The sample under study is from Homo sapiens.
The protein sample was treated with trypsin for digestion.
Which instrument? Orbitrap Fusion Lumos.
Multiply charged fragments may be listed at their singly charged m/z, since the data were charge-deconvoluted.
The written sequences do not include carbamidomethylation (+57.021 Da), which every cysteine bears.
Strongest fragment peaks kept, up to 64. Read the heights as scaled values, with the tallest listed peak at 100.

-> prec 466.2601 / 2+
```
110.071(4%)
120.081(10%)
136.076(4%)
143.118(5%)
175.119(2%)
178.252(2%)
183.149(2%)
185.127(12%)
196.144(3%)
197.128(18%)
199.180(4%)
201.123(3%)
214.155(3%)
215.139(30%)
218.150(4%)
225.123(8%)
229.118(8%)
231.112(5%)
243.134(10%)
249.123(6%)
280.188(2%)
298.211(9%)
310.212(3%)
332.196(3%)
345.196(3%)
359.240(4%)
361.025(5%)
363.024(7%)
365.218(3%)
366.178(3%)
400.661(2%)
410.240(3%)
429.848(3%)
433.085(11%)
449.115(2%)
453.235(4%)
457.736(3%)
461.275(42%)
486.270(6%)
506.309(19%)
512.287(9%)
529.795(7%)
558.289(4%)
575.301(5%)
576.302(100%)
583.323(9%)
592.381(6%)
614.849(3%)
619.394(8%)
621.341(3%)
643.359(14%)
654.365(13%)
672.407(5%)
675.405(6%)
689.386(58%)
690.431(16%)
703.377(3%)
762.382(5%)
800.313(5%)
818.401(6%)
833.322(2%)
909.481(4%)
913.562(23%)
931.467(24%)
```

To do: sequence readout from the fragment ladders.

Precursor record: m/z 466.2601 | charge 2+ | neutral mass 930.506 Da.

The y series goes from the C-terminus, and its starting value is water plus a proton (19.018):
y1 185.127: +166.109 = R(+10.01)
y2 298.211: +113.084 = L/I
y3 461.275: +163.064 = Y
y4 576.302: +115.027 = D
y5 689.386: +113.084 = L/I
Taking the last y ion from MH+ leaves 242.13 = possibly E + L/I, or K + N

So far the sequence reads {242.13}LDYLR[Label:13C(6)15N(4)], with masses in place of the unread parts. L = Leu or Ile.

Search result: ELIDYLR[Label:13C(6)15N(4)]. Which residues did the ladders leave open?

- EL: calculated 242.127, observed 242.13
Peptide mass: 930.505 Da (calculated).

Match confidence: 98%
Peak labels: y4+ = 576.302, y5+ = 689.386, y3+ = 461.275, a2+ = 215.139, y1+ = 185.127, b2+ = 243.134, y2+ = 298.211, internal-ID = 229.118, b2-H2O+ = 225.123, b4-H2O+ = 453.235, y4-H2O+ = 558.289, imm. Y = 136.076, internal-ID-CO = 201.123, y5++ = 345.196